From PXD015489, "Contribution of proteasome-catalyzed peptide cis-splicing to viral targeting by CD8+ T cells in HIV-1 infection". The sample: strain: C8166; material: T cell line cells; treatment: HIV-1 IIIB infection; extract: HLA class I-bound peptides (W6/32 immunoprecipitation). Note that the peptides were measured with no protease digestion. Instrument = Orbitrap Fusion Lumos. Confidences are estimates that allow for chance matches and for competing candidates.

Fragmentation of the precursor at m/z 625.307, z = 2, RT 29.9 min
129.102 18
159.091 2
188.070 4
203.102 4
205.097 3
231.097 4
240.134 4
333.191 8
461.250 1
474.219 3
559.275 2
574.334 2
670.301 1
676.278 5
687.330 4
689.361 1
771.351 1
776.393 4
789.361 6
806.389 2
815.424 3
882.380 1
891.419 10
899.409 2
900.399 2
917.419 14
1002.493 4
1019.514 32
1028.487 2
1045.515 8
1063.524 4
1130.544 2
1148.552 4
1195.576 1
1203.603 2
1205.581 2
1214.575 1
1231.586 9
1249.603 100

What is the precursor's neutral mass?
1248.599 Da. Working: subtract the proton mass 1.00728 from the m/z, then multiply by 2.

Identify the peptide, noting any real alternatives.
TEKDSDLQKW (0.99)

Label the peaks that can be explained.
imm. W: 159.091
a2: 203.102
y1: 205.097
b2: 231.097
y2: 333.191
y3: 461.250
b4: 474.219
y4: 574.334
b6: 676.278
y5: 689.361
b7-H2O: 771.351
y6: 776.393
b7: 789.361
y7: 891.419
b8-H2O: 899.409
b8-NH3: 900.399
b8: 917.419
y8-NH3: 1002.493
y8: 1019.514
b9-NH3: 1028.487
b9: 1045.515
y9-H2O: 1130.544
y9: 1148.552
precursor: 1249.603

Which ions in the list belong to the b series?
b2, b4, b6, b7, b8 and b9.

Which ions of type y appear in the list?
y1, y2, y3, y4, y5, y6, y7, y8 and y9.